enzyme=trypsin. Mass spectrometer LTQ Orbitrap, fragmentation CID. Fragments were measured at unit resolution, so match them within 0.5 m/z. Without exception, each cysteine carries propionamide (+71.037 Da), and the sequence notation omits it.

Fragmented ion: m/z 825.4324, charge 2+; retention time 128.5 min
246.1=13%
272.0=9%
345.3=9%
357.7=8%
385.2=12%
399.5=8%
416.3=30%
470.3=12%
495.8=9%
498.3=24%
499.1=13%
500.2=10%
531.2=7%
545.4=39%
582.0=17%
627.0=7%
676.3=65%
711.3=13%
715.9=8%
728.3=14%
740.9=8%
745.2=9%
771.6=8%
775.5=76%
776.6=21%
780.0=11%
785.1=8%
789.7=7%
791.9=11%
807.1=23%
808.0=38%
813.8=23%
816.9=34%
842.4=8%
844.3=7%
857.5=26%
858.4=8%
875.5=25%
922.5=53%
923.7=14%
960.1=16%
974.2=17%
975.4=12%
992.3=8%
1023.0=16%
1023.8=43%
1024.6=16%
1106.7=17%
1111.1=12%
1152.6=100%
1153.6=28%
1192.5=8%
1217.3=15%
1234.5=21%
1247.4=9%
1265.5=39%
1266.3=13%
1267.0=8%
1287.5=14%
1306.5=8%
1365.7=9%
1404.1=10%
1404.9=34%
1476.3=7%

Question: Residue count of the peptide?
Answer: 15 residues in total.

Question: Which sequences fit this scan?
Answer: IGDVIETFVMEAVAR, probability 99%

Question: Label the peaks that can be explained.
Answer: 246.1 (y2); 345.3 (y3); 385.2 (b4); 416.3 (y4); 470.3 (a5); 498.3 (b5); 545.4 (y5); 676.3 (y6); 728.3 (b7); 775.5 (y7); 776.6 (y7 13C); 816.9 (prec-H2O^2+); 857.5 (b8-H2O); 858.4 (b8-H2O 13C); 875.5 (b8); 922.5 (y8); 923.7 (y8 13C); 1023.8 (y9); 1024.6 (y9 13C); 1152.6 (y10); 1153.6 (y10 13C); 1234.5 (b11); 1265.5 (y11); 1266.3 (y11 13C); 1404.9 (b13)